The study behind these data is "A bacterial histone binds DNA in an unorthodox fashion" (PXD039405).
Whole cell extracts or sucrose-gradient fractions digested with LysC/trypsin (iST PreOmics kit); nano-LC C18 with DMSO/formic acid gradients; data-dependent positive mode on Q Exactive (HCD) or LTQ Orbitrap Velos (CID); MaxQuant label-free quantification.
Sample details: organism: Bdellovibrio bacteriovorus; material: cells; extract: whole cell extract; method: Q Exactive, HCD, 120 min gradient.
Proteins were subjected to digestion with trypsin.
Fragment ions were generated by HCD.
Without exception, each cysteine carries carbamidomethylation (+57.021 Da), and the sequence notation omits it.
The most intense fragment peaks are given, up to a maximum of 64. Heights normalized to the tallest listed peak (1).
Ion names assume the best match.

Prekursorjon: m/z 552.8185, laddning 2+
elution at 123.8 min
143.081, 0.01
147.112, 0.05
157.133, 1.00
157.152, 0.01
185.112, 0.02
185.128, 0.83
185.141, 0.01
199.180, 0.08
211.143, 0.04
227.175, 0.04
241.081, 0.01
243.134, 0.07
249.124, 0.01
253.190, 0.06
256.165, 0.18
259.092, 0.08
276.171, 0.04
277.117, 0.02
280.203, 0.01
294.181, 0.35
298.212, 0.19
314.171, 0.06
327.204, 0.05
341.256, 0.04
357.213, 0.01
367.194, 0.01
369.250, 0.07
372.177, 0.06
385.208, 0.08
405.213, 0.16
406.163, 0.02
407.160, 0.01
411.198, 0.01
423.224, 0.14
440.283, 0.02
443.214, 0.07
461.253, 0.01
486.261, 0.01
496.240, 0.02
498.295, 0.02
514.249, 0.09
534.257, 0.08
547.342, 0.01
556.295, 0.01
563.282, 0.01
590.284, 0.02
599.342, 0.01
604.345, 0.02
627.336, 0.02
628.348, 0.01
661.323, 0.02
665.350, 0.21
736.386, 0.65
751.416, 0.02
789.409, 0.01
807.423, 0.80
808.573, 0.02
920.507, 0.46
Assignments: y1 147.112, y2 294.181, y3 423.224, y5 665.350, y6 736.386, y7 807.423, y8 920.507, b2 185.128, b3 298.212, b4 369.250, b5 440.283, y2-H2O 276.171, y3-H2O 405.213, y4-H2O 534.257, y7-H2O 789.409, b3-H2O 280.203, a2 157.133, a4 341.256, AA internal 143.081, LL-CO internal 199.180, LL internal 227.175, EE-H2O internal 241.081, LE internal 243.134, EF-CO internal 249.124, LAA internal 256.165, EE internal 259.092, EF internal 277.117, ALE internal 314.171, LEE internal 372.177, AALE internal 385.208, EEF internal 406.163, ALEE internal 443.214
Call: ALLAALEEFK (firm)
Modifications: none
Chemical formula: C52H85N11O15
Precursor mass error: -0.2 ppm
Backbone bonds with an ion: 7 of 9
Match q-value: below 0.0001
Protein match: ATP synthase subunit alpha (atpA, Q6MGM5)
Protein's organism: Bdellovibrio bacteriovorus
Precursor neutral mass: 1103.622 Da
Order taken from the database: A1-L2, L6-E7